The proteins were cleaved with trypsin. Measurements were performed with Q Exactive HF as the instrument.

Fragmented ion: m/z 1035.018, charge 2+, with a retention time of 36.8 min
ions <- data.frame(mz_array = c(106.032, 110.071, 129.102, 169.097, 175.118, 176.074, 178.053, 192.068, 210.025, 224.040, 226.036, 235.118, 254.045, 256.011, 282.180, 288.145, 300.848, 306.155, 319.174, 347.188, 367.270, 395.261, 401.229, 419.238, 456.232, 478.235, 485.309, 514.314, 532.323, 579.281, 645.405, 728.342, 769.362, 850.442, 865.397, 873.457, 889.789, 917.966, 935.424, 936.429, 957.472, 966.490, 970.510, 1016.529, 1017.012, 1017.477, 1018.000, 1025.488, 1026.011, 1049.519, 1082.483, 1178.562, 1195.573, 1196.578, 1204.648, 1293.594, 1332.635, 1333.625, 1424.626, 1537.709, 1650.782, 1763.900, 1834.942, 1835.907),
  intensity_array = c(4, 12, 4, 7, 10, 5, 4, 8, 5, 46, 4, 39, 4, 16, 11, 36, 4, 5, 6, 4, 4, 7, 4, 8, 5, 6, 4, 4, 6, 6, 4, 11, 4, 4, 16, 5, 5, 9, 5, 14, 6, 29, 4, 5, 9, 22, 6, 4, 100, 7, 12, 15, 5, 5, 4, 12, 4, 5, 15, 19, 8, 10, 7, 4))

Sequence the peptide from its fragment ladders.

With m/z 1035.018 and charge 2+, the precursor has a neutral mass of 2068.021 Da.

Take water plus a proton (19.018) as the start and read the y series from the C-terminus:
y1 175.118: +156.100 = R
y3 319.174: +144.056 = tentatively G + S, order unknown
y4 456.232: +137.058 = H
y ion 728.342: +272.110 = an unassigned stretch
y ion 865.397: +137.055 = H
y ion 936.429: +71.032 = A
y ion 1049.519: +113.090 = L/I
y ion 1178.562: +129.043 = E
y ion 1293.594: +115.032 = D
y ion 1424.626: +131.032 = M
y ion 1537.709: +113.083 = L/I
y ion 1650.782: +113.073 = L/I
Final y -> MH+: 418.25 = an unassigned stretch

b series read N-terminus first; origin at a proton (1.007):
b2 235.118: +234.111 = tentatively A + Y, or F + S, or H + P, order unknown
b3 306.155: +71.037 = A
b4 419.238: +113.083 = L/I
b5 532.323: +113.085 = L/I
b6 645.405: +113.082 = L/I
b ion 1204.648: +559.243 = an unassigned stretch

That gives <gap 234.111>ALLLMDELAH<gap 272.110>H<gap 144.056>R; these steps do not settle the rest. L stands for leucine or isoleucine, which have the same mass.

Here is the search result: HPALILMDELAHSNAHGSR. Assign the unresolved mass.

HP weighs 234.112, for the gap of 234.111.
SNA weighs 272.112, for the gap of 272.110.
GS weighs 144.053, for the gap of 144.056.
Calculated mass 2068.027 Da; observed 2068.021 Da.

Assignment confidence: 0.99
Peak assignments:
| m/z | ion |
|---|---|
| 175.118 | y1 |
| 319.174 | y3 |
| 456.232 | y4 |
| 728.342 | y7 |
| 865.397 | y8 |
| 936.429 | y9 |
| 1049.519 | y10 |
| 1178.562 | y11 |
| 1293.594 | y12 |
| 1424.626 | y13 |
| 1537.709 | y14 |
| 769.362 | y14(2+) |
| 1650.782 | y15 |
| 1763.900 | y16 |
| 1834.942 | y17 |
| 917.966 | y17(2+) |
| 966.490 | y18(2+) |
| 235.118 | b2 |
| 306.155 | b3 |
| 419.238 | b4 |
| 532.323 | b5 |
| 645.405 | b6 |
| 1204.648 | b11 |
| 957.472 | y18-18(2+) |
| 288.145 | b3-18 |
| 401.229 | b4-18 |
| 514.314 | b5-18 |
| 873.457 | b8-18 |
| 1026.011 | prec-18(2+) |
| 169.097 | int. PA |
| 282.180 | int. PAL |
| 110.071 | Imm-H |